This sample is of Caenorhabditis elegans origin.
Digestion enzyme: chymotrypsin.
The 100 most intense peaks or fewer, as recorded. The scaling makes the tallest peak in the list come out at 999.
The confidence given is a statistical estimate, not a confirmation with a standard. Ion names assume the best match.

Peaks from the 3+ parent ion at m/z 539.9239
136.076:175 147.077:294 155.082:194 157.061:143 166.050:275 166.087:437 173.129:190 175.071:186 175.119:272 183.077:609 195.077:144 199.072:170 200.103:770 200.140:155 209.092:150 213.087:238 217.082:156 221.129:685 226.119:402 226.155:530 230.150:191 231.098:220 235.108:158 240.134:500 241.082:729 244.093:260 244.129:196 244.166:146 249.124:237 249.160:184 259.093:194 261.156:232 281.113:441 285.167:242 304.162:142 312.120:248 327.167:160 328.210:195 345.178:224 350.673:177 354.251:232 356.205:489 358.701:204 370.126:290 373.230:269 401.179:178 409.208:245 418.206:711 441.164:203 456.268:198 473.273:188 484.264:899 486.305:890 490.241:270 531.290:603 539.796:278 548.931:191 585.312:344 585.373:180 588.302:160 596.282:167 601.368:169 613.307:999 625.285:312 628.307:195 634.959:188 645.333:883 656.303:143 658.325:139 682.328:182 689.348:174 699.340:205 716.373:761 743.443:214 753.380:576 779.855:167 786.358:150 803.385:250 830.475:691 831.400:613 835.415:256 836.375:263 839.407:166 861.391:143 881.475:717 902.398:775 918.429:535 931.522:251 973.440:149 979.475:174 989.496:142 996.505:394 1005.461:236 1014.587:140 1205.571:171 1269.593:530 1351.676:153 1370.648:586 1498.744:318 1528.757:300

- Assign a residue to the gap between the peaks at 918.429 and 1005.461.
  The interval measures 87.032 and matches serine (S), residue mass 87.032.

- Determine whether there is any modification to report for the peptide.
  Nope.

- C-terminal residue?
  Arginine, R.

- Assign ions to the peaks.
  y1 +R (175.119) | y2 +E (304.162) | y3 +N (418.206) | y4 +L (531.290) | y5 +N (645.333) | y6 +A (716.373) | y7 +D (831.400) | y8 +S (918.429) | y9 +S (1005.461) | b2 +RQ (285.167) | b3 +A (356.205) | b4 +Q (484.264) | b5 +E (613.307) | b6++ +S (350.673) | b8 +SD (902.398) | b9 +A (973.440) | y3-NH3 (401.179) | y5-NH3 (628.307) | y6-NH3 (699.340) | b5-NH3 (596.282) | b6-H2O (682.328) | a3 (328.210) | a4 (456.268) | a5 (585.312)

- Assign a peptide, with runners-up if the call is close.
  1. RQAQESSDANLNER	99%

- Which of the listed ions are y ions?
  y1, y2, y3, y4, y5, y6, y7, y8 and y9.